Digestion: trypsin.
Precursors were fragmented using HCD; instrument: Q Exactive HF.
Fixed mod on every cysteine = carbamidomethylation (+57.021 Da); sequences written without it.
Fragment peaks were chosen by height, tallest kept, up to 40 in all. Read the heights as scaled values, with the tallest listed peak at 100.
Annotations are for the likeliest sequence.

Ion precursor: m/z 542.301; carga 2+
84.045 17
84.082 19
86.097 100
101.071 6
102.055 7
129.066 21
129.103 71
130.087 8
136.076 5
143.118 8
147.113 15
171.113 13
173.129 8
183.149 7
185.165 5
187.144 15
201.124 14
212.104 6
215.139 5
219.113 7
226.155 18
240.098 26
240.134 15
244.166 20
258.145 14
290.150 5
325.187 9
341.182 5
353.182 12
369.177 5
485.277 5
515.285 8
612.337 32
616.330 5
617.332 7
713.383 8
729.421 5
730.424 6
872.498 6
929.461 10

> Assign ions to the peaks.
147.113  y1 +K
244.166  y2 +P
515.285  y5 +PSS
612.337  y6 +P
713.383  y7 +T
171.113  b2 +LG
258.145  b3 +S
129.103  y1-H2O
130.087  y1-NH3
226.155  y2-H2O
240.134  b3-H2O
143.118  a2
173.129  SL-CO internal
187.144  LT-CO internal
201.124  SL internal
215.139  LT internal
369.177  PPSS internal
84.082  K-NH3 immonium
86.097  L/I immonium

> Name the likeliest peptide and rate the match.
LGSLTPPSSPK
Estimated confidence: 99%

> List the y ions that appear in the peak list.
y1, y2, y5, y6 and y7.

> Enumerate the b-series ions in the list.
b2 and b3.

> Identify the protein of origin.
AP2-associated protein kinase 1 (AAK1, A0ABI7ZE85), residues 626 to 636.

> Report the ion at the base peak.
mz=86.097; ion=L/I immonium; description=the immonium ion of leucine or isoleucine